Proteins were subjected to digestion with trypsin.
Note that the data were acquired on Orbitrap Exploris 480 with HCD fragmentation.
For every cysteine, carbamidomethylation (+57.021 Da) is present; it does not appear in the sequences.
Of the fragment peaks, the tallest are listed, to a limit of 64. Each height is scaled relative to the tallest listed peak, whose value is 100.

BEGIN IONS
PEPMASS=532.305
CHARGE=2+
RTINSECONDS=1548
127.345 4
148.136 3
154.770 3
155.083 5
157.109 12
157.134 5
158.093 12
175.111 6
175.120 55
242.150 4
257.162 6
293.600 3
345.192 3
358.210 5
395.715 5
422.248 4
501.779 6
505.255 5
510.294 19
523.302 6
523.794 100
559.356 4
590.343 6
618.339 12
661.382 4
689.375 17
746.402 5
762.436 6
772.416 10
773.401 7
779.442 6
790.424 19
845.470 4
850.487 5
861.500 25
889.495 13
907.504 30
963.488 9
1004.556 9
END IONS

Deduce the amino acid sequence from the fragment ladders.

The precursor has m/z 532.305 and charge 2+, which gives a neutral mass of 1062.595 Da.

y series | from C-terminus | start H2O + H+ (19.018):
y1 175.120: +156.102 = R
y ion 559.356: +384.236 = a gap, not read here
y ion 779.442: +220.086 = possibly G + Y (order not shown)
y ion 850.487: +71.045 = A
y ion 907.504: +57.017 = G
Final y -> MH+: 156.10 = R

b-ion ladder, read starting at the N-terminus, from a single proton (1.007):
b ion 505.255: +504.248 = a gap, not read here
b ion 618.339: +113.084 = L/I
b ion 689.375: +71.036 = A
b ion 790.424: +101.049 = T
b ion 889.495: +99.071 = V
Last b ion to whole peptide (MH+, less water): 156.10 = R

Putting the steps together: RGA{220.086}LATVR. This is not a full sequence. I and L are not distinguished.

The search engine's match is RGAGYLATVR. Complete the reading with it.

GY weighs 220.085, for the gap of 220.086.
The peptide's calculated mass is 1062.593 Da.

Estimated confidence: almost certain
Annotated peaks: 175.12 (y1), 559.36 (y5), 779.44 (y7), 850.49 (y8), 907.50 (y9), 505.26 (b5), 618.34 (b6), 689.38 (b7), 345.19 (b7^2), 790.42 (b8), 395.72 (b8^2), 889.50 (b9), 157.11 (y1-H2O), 158.09 (y1-NH3), 257.16 (y2-NH3), 358.21 (y3-NH3), 772.42 (b8-H2O), 773.40 (b8-NH3), 590.34 (a6), 661.38 (a7), 861.50 (a9), 523.30 (prec-H2O^2), 523.79 (prec-NH3^2)